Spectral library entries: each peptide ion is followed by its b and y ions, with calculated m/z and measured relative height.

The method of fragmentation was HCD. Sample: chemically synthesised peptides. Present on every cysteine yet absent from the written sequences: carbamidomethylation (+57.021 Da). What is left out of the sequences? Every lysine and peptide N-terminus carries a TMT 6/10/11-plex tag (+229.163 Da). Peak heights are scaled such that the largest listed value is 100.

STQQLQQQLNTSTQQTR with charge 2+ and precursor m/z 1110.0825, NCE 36
BEGIN PEAKS
175.119 Th, 29 [y1]
276.167 Th, 6 [y2]
317.202 Th, 29 [b1]
418.250 Th, 29 [b2]
532.284 Th, 12 [y4]
546.308 Th, 53 [b3]
633.331 Th, 12 [y5]
674.367 Th, 100 [b4]
720.363 Th, 18 [y6]
787.451 Th, 59 [b5]
821.411 Th, 24 [y7]
915.510 Th, 53 [b6]
935.454 Th, 41 [y8]
1043.568 Th, 29 [b7]
1048.538 Th, 35 [y9]
1171.627 Th, 35 [b8]
1176.597 Th, 35 [y10]
1284.711 Th, 12 [b9]
1304.655 Th, 35 [y11]
1398.754 Th, 18 [b10]
1432.714 Th, 47 [y12]
1545.798 Th, 29 [y13]
1673.857 Th, 18 [y14]
1801.915 Th, 6 [y15]
END PEAKS

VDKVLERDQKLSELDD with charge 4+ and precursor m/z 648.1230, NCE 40
BEGIN PEAKS
134.045 Th, 35 [y1]
249.072 Th, 51 [y2]
329.239 Th, 28 [b1]
362.156 Th, 15 [y3]
401.265 Th, 44 [b3++]
444.266 Th, 100 [b2]
450.800 Th, 58 [b4++]
471.954 Th, 63 [b8+++]
507.342 Th, 56 [b5++]
514.640 Th, 12 [b9+++]
571.863 Th, 54 [b6++]
633.726 Th, 7 [b10+++]
671.421 Th, 10 [b11+++]
700.431 Th, 12 [b12+++]
707.427 Th, 38 [b8++]
716.076 Th, 32 [y14+++]
724.383 Th, 18 [y10++]
743.445 Th, 50 [b13+++]
754.418 Th, 18 [y15+++]
771.456 Th, 19 [b9++]
845.446 Th, 14 [y12++]
1073.610 Th, 9 [y14++]
1131.123 Th, 13 [y15++]
1176.631 Th, 13 [y8]
1291.658 Th, 8 [y9]
END PEAKS

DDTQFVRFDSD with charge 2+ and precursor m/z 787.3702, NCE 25
BEGIN PEAKS
221.077 Th, 2 [y2]
345.197 Th, 11 [b1]
460.224 Th, 34 [b2]
483.172 Th, 2 [y4]
546.288 Th, 12 [b7++]
561.272 Th, 2 [b3]
619.822 Th, 5 [b8++]
639.273 Th, 3 [y5]
677.335 Th, 100 [b9++]
689.330 Th, 5 [b4]
720.852 Th, 16 [b10++]
738.342 Th, 2 [y6]
836.399 Th, 4 [b5]
885.410 Th, 2 [y7]
935.467 Th, 5 [b6]
1013.469 Th, 1 [y8]
1114.516 Th, 16 [y9]
1229.543 Th, 4 [y10]
END PEAKS

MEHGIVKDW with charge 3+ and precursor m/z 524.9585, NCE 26
BEGIN PEAKS
205.097 Th, 3 [y1]
314.160 Th, 29 [b3++]
320.124 Th, 5 [y2]
342.670 Th, 100 [b4++]
388.729 Th, 3 [y4++]
399.212 Th, 55 [b5++]
448.747 Th, 21 [b6++]
473.782 Th, 3 [y6++]
490.253 Th, 23 [b2]
542.311 Th, 3 [y7++]
606.832 Th, 2 [y8++]
677.382 Th, 66 [y3]
684.334 Th, 27 [b4]
684.889 Th, 9 [b8++]
776.450 Th, 91 [y4]
797.418 Th, 6 [b5]
889.534 Th, 14 [y5]
946.556 Th, 21 [y6]
END PEAKS

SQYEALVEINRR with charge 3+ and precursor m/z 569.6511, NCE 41
BEGIN PEAKS
166.114 Th, 1 [y2++]
175.119 Th, 73 [y1]
279.677 Th, 24 [y4++]
317.202 Th, 13 [b1]
331.220 Th, 3 [y2]
344.198 Th, 6 [y5++]
393.733 Th, 11 [y6++]
445.263 Th, 80 [y3]
450.275 Th, 7 [y7++]
485.793 Th, 20 [y8++]
550.315 Th, 3 [y9++]
558.347 Th, 10 [y4]
608.324 Th, 57 [b3]
631.845 Th, 7 [y10++]
687.390 Th, 16 [y5]
695.875 Th, 4 [y11++]
737.367 Th, 100 [b4]
786.458 Th, 12 [y6]
808.404 Th, 95 [b5]
899.542 Th, 5 [y7]
921.488 Th, 30 [b6]
970.579 Th, 5 [y8]
1020.556 Th, 5 [b7]
1099.622 Th, 4 [y9]
1149.599 Th, 5 [b8]
1262.685 Th, 2 [y10]
END PEAKS

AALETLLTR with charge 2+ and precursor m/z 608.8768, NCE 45
BEGIN PEAKS
175.119 Th, 100 [y1]
276.167 Th, 17 [y2]
301.207 Th, 51 [b1]
372.244 Th, 56 [b2]
389.251 Th, 11 [y3]
485.328 Th, 45 [b3]
502.335 Th, 9 [y4]
603.382 Th, 27 [y5]
614.371 Th, 71 [b4]
715.419 Th, 69 [b5]
732.425 Th, 6 [y6]
828.503 Th, 17 [b6]
845.509 Th, 6 [y7]
916.546 Th, 9 [y8]
941.587 Th, 3 [b7]
END PEAKS

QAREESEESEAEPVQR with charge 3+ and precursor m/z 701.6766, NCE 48
BEGIN PEAKS
175.119 Th, 77 [y1]
250.153 Th, 3 [y4++]
293.187 Th, 11 [b3++]
303.178 Th, 15 [y2]
357.708 Th, 3 [b4++]
358.229 Th, 30 [b1]
402.246 Th, 8 [y3]
422.230 Th, 15 [b5++]
429.266 Th, 21 [b2]
465.746 Th, 5 [b6++]
499.299 Th, 100 [y4]
530.267 Th, 23 [b7++]
585.367 Th, 3 [b3]
594.788 Th, 35 [b8++]
628.341 Th, 11 [y5]
638.304 Th, 32 [b9++]
699.378 Th, 28 [y6]
702.826 Th, 54 [b10++]
738.344 Th, 20 [b11++]
802.865 Th, 9 [b12++]
828.421 Th, 10 [y7]
843.452 Th, 3 [b5]
873.400 Th, 2 [y15++]
915.453 Th, 13 [y8]
1044.496 Th, 8 [y9]
1059.527 Th, 3 [b7]
1173.538 Th, 4 [y10]
1260.570 Th, 3 [y11]
END PEAKS

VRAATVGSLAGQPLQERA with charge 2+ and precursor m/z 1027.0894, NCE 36
BEGIN PEAKS
246.156 Th, 73 [y2]
329.239 Th, 43 [b1]
375.199 Th, 14 [y3]
485.340 Th, 46 [b2]
503.257 Th, 14 [y4]
542.837 Th, 28 [b9++]
556.377 Th, 10 [b3]
578.356 Th, 24 [b10++]
606.867 Th, 19 [b11++]
616.341 Th, 7 [y5]
670.896 Th, 100 [b12++]
713.394 Th, 52 [y6]
719.422 Th, 7 [b13++]
775.964 Th, 24 [b14++]
827.530 Th, 8 [b6]
839.994 Th, 15 [b15++]
841.453 Th, 10 [y7]
862.974 Th, 14 [y17++]
898.474 Th, 23 [y8]
904.515 Th, 15 [b16++]
969.511 Th, 30 [y9]
982.566 Th, 70 [b17++]
1082.595 Th, 14 [y10]
1084.668 Th, 12 [b9]
1212.726 Th, 33 [b11]
1226.649 Th, 34 [y12]
1325.717 Th, 19 [y13]
1340.785 Th, 89 [b12]
1426.765 Th, 24 [y14]
1497.802 Th, 28 [y15]
1550.922 Th, 9 [b14]
1568.839 Th, 37 [y16]
1808.023 Th, 9 [b16]
END PEAKS

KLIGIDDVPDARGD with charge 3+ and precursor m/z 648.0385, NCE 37
BEGIN PEAKS
134.045 Th, 3 [y1]
191.066 Th, 3 [y2]
294.218 Th, 18 [b1++]
315.646 Th, 2 [y6++]
347.167 Th, 2 [y3]
350.760 Th, 27 [b2++]
407.302 Th, 22 [b3++]
418.204 Th, 98 [y4]
435.812 Th, 22 [b4++]
492.355 Th, 8 [b5++]
533.231 Th, 3 [y5]
549.868 Th, 23 [b6++]
587.428 Th, 6 [b1]
607.381 Th, 100 [b7++]
630.284 Th, 16 [y6]
656.916 Th, 16 [b8++]
700.512 Th, 3 [b2]
729.353 Th, 23 [y7]
762.956 Th, 12 [b10++]
813.596 Th, 2 [b3]
844.380 Th, 7 [y8]
870.618 Th, 2 [b4]
959.406 Th, 4 [y9]
1072.491 Th, 1 [y10]
1129.512 Th, 7 [y11]
1213.756 Th, 3 [b7]
1242.596 Th, 2 [y12]
1355.680 Th, 2 [y13]
END PEAKS